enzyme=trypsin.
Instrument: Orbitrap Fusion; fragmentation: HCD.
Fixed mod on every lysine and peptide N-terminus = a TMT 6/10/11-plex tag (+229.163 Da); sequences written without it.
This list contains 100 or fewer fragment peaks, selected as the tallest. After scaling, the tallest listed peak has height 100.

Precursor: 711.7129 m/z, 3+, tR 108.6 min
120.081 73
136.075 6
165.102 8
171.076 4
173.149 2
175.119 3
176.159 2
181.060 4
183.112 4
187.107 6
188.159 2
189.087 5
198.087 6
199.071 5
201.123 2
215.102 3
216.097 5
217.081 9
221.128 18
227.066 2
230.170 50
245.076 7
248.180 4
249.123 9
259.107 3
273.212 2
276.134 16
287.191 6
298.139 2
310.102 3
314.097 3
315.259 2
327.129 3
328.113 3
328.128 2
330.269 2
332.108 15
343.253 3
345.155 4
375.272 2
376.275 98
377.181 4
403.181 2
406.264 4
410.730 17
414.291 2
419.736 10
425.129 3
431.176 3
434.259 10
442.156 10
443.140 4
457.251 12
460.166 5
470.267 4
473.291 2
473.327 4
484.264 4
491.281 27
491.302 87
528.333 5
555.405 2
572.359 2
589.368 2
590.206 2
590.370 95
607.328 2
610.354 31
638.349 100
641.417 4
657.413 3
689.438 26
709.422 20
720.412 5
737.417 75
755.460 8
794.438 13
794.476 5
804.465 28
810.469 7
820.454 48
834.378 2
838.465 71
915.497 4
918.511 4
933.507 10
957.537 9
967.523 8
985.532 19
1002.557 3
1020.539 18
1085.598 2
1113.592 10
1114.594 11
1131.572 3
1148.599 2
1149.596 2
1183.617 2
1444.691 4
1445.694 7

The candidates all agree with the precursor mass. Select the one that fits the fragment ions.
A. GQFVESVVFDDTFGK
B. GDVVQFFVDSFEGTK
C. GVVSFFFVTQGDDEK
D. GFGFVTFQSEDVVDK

Which one? D, GFGFVTFQSEDVVDK.

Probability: 0.99
Peak assignments: immonium F = 120.081, int(VT-H2O) = 183.112, int(DV-CO) = 187.107, int(SE-CO) = 189.087, int(QS-H2O) = 198.087, int(SE-H2O) = 199.071, int(VT) = 201.123, int(DV) = 215.102, int(QS) = 216.097, int(SE) = 217.081, int(TF-CO) = 221.128, int(ED-H2O) = 227.066, cleaved tag = 230.170, int(ED) = 245.076, int(TF) = 249.123, int(FQ) = 276.134, b1 = 287.191, int(SED-H2O) = 314.097, int(SED) = 332.108, y1 = 376.275, int(TFQ) = 377.181, a2 = 406.264, int(SEDV) = 431.176, b2 = 434.259, int(QSED) = 460.166, y2-H2O = 473.291, b3 = 491.281, y2 = 491.302, y3-H2O = 572.359, y3 = 590.370, a4 = 610.354, b4 = 638.349, y4 = 689.438, a5 = 709.422, b5 = 737.417, y5 = 804.465, a6 = 810.469, b6-H2O = 820.454, b6 = 838.465, y6-H2O = 915.497, y6 = 933.507, a7 = 957.537, b7-H2O = 967.523, b7 = 985.532, y7 = 1020.539, a8 = 1085.598, b8 = 1113.592, b8 13C = 1114.594, y8-NH3 = 1131.572, y8 = 1148.599, y8 13C = 1149.596, b11 = 1444.691, b11 13C = 1445.694